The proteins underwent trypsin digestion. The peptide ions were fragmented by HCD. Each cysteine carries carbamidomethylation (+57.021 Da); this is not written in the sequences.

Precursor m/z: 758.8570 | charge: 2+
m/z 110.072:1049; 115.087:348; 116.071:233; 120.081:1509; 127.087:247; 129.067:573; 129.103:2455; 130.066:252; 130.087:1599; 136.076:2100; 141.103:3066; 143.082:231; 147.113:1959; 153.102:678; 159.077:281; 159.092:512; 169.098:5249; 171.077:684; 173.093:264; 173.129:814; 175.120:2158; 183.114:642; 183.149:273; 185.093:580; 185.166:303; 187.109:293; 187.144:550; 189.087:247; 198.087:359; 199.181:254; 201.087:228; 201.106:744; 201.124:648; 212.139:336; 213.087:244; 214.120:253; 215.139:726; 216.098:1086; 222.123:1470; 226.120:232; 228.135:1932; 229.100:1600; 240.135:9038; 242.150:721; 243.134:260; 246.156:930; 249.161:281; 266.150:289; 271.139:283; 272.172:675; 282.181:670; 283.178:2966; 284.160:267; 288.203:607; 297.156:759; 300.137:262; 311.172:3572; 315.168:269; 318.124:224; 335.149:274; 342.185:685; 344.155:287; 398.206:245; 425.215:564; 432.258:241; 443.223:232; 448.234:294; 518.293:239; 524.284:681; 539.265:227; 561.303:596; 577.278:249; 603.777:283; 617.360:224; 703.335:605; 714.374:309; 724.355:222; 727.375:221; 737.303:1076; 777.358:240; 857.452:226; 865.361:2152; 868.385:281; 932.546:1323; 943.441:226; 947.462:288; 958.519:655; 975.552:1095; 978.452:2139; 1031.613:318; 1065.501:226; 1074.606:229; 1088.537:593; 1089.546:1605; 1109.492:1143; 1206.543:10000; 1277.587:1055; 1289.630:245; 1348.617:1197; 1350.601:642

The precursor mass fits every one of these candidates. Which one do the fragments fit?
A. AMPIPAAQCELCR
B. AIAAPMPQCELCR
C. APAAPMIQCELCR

C, that is, APAAPMIQCELCR.

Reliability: secure, 99%
Fragment annotation: int. AA-CO (115.087); a2 (141.103); int. AA (143.082); b2 (169.098); y1 (175.120); int. PM-CO (201.106); a3 (212.139); int. EL-CO (215.139); b3-H2O (222.123); int. PM (229.100); b3 (240.135); int. IQ (242.150); int. EL (243.134); a4 (283.178); int. APM (300.137); b4 (311.172); y2-NH3 (318.124); y2 (335.149); int. PMI (342.185); y3 (448.234); b6 (539.265); y4 (577.278); y9 2+ (603.777); y5 (737.303); y6 (865.361); y7 (978.452); y8 (1109.492); y9 (1206.543); y10 (1277.587); y11 (1348.617)